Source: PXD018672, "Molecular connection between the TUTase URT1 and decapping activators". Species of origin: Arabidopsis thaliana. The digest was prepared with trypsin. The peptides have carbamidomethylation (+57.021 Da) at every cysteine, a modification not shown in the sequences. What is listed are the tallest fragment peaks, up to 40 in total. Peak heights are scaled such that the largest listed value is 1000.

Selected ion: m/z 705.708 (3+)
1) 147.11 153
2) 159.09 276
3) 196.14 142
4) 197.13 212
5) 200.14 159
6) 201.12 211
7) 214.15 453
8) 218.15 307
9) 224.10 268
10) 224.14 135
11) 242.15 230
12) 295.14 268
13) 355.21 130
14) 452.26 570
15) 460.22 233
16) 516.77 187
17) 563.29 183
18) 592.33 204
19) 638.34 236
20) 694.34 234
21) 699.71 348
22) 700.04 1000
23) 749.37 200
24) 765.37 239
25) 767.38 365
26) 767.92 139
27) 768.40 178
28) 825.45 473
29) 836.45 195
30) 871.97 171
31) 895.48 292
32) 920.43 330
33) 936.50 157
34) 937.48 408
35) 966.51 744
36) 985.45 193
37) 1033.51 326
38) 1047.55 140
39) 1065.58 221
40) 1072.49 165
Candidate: QLMAHLENLVAKEWPHAK [99%]
Mods: none
Molecular formula: C96H151N27O25S
Intensity explained: 72%
Backbone bonds with an ion: 13 of 17
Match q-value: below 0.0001
Precursor neutral mass: 2114.102 Da
Order taken from the database: Q1-L2, L6-L9
Matched peaks:
147.11,y1
159.09,imm(W)
200.14,y2-H2O
201.12,y2-NH3
214.15,a2
218.15,y2
224.14,b2-H2O
242.15,b2
355.21,y3
452.26,y4
460.22,b8-H2O 2+
516.77,b9-H2O 2+
638.34,y5
699.71,precursor-H2O 3+
700.04,precursor-NH3 3+
749.37,y6-H2O
767.38,y6
767.92,y13 2+
836.45,y14 2+
871.97,y15 2+
895.48,y7
920.43,b8-NH3
937.48,y16 2+
966.51,y8
1033.51,b9-NH3
1065.58,y9